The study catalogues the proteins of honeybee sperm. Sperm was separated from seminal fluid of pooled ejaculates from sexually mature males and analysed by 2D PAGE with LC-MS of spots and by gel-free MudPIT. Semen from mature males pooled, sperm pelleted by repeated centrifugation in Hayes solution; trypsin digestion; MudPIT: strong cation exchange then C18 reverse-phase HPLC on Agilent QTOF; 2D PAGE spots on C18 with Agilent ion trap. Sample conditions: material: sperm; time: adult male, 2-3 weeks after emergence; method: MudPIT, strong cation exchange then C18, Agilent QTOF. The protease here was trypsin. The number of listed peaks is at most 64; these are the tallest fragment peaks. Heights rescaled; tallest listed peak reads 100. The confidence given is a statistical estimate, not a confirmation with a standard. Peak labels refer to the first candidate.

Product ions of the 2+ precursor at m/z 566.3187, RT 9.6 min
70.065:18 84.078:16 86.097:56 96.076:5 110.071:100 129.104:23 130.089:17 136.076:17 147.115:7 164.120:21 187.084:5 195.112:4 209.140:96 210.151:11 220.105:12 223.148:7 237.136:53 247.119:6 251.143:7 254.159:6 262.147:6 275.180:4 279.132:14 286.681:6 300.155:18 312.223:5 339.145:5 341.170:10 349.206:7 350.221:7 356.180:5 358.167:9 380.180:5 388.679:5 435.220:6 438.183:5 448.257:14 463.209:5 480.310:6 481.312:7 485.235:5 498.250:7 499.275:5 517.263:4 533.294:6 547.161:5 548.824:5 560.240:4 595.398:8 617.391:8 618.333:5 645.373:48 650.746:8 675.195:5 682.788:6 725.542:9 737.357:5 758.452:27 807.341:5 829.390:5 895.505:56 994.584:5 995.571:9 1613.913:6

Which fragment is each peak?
{"279.132": "y2", "435.220": "y3", "645.373": "y5", "758.452": "y6", "895.505": "y7", "448.257": "y7++", "994.584": "y8", "237.136": "b2", "349.206": "b6++", "356.180": "b3-H2O", "209.140": "a2", "254.159": "PR internal", "350.221": "VHI internal", "70.065": "imm P", "86.097": "imm L/I", "110.071": "imm H", "136.076": "imm Y"}

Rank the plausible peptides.
HVHILPRPY
Confidence: probable, 90%

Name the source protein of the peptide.
Uncharacterized protein LOC408660 isoform X1 (408660, A0A7M7M0C7), residues 34 to 42.

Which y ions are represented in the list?
y2, y3, y5, y6, y7 and y8.